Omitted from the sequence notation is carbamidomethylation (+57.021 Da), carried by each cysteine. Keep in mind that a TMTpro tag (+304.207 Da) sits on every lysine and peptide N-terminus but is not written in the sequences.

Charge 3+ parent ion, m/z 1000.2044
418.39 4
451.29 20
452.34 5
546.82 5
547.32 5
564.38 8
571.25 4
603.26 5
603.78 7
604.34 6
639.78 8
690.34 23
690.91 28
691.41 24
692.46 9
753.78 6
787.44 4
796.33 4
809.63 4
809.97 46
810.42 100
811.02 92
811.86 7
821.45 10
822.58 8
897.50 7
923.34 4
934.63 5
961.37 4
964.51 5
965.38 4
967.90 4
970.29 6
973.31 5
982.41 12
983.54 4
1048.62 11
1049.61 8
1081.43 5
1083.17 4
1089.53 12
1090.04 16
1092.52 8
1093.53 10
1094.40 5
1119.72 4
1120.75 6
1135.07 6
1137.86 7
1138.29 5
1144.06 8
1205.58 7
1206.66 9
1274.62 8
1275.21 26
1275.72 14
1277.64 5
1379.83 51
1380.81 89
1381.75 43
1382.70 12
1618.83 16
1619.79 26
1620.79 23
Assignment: ISGGSADAEIADN[Deamidated]IPYANIEQLK (0.20); alternatively ISGGSADAEIADNIPYAN[Deamidated]IEQLK (0.10); alternatively ISGGSADAEIADNIPYANIEQLK picked at isotope +1 (0.05)
Explained peaks (first sequence): y1 451.29, y2 564.38, y3 692.46, y4 821.45, y5 934.63, y6 1048.62, y7 1119.72, y9 1379.83, y9++ 690.34, y13++ 897.50, b1 418.39, b9 1092.52, b10 1205.58, b13++ 753.78, b14 1619.79, b14++ 810.42, b19++ 1090.04, b22++ 1274.62, y2-NH3 547.32, y1 iso1 452.34, y6 iso1 1049.61, b14 iso1 1620.79

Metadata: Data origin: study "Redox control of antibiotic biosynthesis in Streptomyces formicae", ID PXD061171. The material is from Streptomyces formicae. Recorded for this sample: material: whole-cell biomass; medium: SFM agar; time: 5 days growth. The digesting enzyme was trypsin. Acquisition details: instrument Orbitrap Eclipse, fragmentation CID. Expect fragment mass errors of up to 0.5 m/z.